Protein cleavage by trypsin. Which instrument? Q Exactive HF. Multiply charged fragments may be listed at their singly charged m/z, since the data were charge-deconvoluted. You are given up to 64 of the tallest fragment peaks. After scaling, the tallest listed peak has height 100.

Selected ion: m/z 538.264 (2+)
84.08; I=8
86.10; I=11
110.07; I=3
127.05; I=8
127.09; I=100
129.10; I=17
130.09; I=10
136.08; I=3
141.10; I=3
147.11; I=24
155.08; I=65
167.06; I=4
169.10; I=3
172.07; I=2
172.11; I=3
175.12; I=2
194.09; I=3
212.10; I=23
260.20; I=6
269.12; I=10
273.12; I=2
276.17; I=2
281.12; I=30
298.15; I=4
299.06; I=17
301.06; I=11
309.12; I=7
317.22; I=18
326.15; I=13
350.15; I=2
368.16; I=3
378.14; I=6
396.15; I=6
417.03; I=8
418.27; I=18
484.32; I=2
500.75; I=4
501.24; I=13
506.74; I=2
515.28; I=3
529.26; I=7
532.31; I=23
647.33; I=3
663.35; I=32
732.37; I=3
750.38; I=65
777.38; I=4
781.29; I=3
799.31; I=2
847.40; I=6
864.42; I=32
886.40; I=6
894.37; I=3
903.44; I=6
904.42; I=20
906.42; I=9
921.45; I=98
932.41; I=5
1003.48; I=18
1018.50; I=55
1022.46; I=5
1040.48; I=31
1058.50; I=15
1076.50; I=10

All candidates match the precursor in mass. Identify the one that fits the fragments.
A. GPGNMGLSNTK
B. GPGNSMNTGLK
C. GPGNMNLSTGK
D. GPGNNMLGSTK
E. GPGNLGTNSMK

B - GPGNSMNTGLK.

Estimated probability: 0.99
Assigned peaks: 127.09 (a2) | 921.45 (y9) | 750.38 (y7) | 155.08 (b2) | 1018.50 (y10) | 663.35 (y6) | 864.42 (y8) | 147.11 (y1) | 532.31 (y5) | 212.10 (b3) | 904.42 (y9-NH3) | 418.27 (y4) | 317.22 (y3) | 129.10 (y1-H2O) | 326.15 (b4) | 501.24 (y10-NH3++) | 86.10 (imm L/I) | 269.12 (internal-PGN) | 130.09 (y1-NH3) | 84.08 (imm K-NH3) | 309.12 (b4-NH3) | 529.26 (precursor-H2O++) | 396.15 (b5-NH3) | 903.44 (y9-H2O) | 260.20 (y2) | 847.40 (y8-NH3) | 298.15 (a4) | 500.75 (y10-H2O++) | 732.37 (y7-H2O) | 194.09 (b3-H2O) | 515.28 (y5-NH3) | 799.31 (b9-NH3) | 172.07 (internal-GN) | 273.12 (internal-NTG)